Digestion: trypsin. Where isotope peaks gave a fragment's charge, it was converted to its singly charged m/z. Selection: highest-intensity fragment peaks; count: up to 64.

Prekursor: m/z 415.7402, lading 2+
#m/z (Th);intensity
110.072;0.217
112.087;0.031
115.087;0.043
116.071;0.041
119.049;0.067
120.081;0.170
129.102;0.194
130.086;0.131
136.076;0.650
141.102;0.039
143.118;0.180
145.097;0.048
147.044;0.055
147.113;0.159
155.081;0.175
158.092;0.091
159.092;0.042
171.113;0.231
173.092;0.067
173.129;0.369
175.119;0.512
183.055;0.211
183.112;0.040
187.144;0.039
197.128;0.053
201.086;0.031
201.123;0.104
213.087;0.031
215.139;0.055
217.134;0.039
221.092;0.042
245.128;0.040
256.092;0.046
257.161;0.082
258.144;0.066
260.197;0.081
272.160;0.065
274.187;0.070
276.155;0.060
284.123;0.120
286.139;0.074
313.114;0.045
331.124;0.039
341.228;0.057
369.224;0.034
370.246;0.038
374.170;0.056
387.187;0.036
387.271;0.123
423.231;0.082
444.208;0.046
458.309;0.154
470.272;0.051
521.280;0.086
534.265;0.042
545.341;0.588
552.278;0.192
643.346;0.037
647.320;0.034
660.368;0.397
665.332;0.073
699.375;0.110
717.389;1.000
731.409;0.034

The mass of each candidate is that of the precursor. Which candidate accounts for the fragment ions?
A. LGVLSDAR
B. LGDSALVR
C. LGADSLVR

LGDSALVR (B).

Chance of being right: 0.99
Ion assignments:
imm. R-NH3 112.087
a2 143.118
y1-NH3 158.092
b2 171.113
y1 175.119
y2-NH3 257.161
a3 258.144
int SAL 272.160
y2 274.187
b3 286.139
int GDSA 331.124
y3-NH3 370.246
int DSAL 387.187
y3 387.271
b5 444.208
y4 458.309
y5 545.341
y6-NH3 643.346
y6 660.368
y7-H2O 699.375
y7 717.389